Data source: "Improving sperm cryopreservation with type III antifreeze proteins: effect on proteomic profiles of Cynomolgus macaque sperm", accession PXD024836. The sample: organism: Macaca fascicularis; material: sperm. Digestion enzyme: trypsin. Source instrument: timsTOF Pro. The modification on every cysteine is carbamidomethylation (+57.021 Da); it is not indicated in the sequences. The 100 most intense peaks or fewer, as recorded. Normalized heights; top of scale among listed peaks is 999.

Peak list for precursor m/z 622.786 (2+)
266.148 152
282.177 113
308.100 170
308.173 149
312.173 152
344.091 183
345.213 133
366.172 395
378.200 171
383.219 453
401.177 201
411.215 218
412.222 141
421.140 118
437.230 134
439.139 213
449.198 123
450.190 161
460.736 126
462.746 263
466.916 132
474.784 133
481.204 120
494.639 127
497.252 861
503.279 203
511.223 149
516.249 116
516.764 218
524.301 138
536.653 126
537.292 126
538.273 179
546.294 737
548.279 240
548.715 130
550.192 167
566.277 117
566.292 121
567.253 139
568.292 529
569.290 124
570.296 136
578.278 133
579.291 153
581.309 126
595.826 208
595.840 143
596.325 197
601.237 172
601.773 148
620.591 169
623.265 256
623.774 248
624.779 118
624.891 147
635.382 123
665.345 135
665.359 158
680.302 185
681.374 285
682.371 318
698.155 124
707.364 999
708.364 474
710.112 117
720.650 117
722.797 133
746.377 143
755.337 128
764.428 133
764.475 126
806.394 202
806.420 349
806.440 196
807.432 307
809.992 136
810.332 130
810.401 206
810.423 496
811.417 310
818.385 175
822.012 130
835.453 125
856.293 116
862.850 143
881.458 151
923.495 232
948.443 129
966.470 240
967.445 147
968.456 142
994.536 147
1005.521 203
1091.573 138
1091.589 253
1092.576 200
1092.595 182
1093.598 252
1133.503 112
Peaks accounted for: b3-H2O (421.140) | b3 (439.139) | y5 (503.279) | y7 (707.364) | y7 13C (708.364) | y8 (806.440) | y9-H2O (948.443) | y9 (966.470)
Candidates, best first:
1) MFCVGFLEGGK [moderate, 75%]